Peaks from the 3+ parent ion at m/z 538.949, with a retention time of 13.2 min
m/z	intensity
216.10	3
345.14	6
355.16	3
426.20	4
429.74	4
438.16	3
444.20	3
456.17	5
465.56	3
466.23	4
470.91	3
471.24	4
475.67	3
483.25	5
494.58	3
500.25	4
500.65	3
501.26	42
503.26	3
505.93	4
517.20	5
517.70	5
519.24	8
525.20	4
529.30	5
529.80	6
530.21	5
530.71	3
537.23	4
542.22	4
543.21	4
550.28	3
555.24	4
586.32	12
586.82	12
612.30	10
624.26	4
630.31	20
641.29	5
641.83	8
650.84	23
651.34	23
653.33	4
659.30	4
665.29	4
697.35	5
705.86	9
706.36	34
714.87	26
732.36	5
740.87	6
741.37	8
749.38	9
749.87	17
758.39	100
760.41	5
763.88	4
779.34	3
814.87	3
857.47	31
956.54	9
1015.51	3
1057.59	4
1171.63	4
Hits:
- VSQENTVVKEPQEK (confidence 0.99)
Molecular formula: C68H115N19O26 | Calculated mass: 1613.8261 Da | Explained intensity: 75% | Observed mass: 1613.825 Da
Matched peaks:
int SQ	216.10
int SQE	345.14
int EPQ	355.16
b4-H2O	426.20
b4	444.20
y4-H2O	483.25
y4	501.26
y13+++	505.93
y9++	529.30
y9++ 13C	529.80
y10++	586.32
y10++ 13C	586.82
y5-H2O	612.30
y5	630.31
b6-H2O	641.29
y11-H2O++	641.83
y11++	650.84
y11++ 13C	651.34
b6	659.30
y12-H2O++	705.86
y12-NH3++	706.36
y12++	714.87
y13-H2O++	749.38
y13-NH3++	749.87
y13++	758.39
y7	857.47
y8	956.54
y9	1057.59
y10	1171.63

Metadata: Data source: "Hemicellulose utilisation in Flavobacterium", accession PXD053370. Sample source (organism): Flavobacterium sp. F52. Sample details: strain: DSM2064 (UW101); material: whole cells; medium: minimal A medium with glucose. Digestion protease: trypsin. Which instrument? Orbitrap Fusion.